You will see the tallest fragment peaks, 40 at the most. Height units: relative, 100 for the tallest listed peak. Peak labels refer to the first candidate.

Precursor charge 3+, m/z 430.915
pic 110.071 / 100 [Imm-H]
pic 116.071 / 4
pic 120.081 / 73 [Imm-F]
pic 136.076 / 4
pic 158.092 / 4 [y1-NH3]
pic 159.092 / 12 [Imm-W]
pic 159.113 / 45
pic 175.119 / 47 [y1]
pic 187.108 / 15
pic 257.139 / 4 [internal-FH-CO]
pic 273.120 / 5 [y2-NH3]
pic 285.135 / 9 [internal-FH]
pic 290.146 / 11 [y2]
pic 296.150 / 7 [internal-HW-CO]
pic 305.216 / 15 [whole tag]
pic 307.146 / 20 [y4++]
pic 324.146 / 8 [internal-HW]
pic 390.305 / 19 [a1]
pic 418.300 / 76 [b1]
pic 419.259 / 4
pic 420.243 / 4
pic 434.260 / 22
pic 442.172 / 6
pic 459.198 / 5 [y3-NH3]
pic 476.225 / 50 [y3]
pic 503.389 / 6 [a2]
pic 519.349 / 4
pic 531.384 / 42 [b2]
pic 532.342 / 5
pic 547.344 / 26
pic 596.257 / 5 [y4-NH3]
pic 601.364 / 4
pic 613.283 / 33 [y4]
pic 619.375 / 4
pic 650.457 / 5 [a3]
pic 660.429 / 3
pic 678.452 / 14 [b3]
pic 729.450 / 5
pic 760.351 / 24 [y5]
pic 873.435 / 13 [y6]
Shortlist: {"(+304.21)-LIFHWDR": "confident, 99%"}
Mods: a TMTpro tag on the N-terminus
Calculated monoisotopic mass: 1289.7205 Da
Explained intensity: 80%
Bonds covered: 6 of 6
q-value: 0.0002
Protein: DNA repair protein RAD51 homolog 3 (RAD51C, O43502)
Location: 313-319
Neutral mass: 1289.723 Da

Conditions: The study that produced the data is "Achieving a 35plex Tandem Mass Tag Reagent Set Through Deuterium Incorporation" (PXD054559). Species: Homo sapiens. The sample: material: cells. Digestion was done with trypsin. Fragmentation was done with HCD.